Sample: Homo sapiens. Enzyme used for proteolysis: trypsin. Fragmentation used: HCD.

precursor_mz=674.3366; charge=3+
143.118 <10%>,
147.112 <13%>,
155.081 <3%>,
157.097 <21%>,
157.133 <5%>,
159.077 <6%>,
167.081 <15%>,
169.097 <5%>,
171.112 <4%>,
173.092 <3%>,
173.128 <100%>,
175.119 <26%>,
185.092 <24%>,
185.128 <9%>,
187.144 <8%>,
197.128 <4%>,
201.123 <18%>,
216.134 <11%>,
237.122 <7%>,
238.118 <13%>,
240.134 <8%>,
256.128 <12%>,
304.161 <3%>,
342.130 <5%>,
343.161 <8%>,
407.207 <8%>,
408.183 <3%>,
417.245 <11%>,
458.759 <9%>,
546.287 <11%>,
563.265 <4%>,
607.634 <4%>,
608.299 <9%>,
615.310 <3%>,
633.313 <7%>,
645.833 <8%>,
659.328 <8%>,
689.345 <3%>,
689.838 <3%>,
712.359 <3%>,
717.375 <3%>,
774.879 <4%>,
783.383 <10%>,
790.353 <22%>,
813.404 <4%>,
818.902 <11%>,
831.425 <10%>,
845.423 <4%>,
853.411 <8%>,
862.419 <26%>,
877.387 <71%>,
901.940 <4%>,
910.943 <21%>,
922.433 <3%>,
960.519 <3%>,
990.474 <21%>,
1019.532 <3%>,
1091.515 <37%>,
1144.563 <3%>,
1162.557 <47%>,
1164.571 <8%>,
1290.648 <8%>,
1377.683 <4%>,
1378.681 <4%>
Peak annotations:
| m/z | ion |
|---|---|
| 175.119 | y1 |
| 304.161 | y2 |
| 417.245 | y3 |
| 546.287 | y4 |
| 790.353 | y6 |
| 877.387 | y7 |
| 990.474 | y8 |
| 1091.515 | y9 |
| 1162.557 | y10 |
| 1290.648 | y11 |
| 645.833 | y11²⁺ |
| 1377.683 | y12 |
| 689.345 | y12²⁺ |
| 783.383 | y14²⁺ |
| 818.902 | y15²⁺ |
| 862.419 | y16²⁺ |
| 910.943 | y17²⁺ |
| 607.634 | y17³⁺ |
| 201.123 | b2 |
| 853.411 | y16-H2O²⁺ |
| 901.940 | y17-H2O²⁺ |
| 173.128 | a2 |
| 155.081 | int(AT-H2O) |
| 157.097 | int(PS-CO) |
| 159.077 | int(SA) |
| 167.081 | int(PS-H2O) |
| 173.092 | int(AT) |
| 185.092 | int(PS) |
| 216.134 | int(SK) |
| 238.118 | int(PSA-H2O) |
| 256.128 | int(PSA) |
| 343.161 | int(PSAS) |
| 1378.681 | y12 iso1 |
First choice: SLPSASTSKATISDEEIER, high
Modifications: none | Formula: C83H141N23O35 | Theoretical neutral mass: 2019.9960 Da | Error: -4.0 ppm | Share of listed intensity explained: 77% | Cleavages seen: 15 of 18 | Taxon: Homo sapiens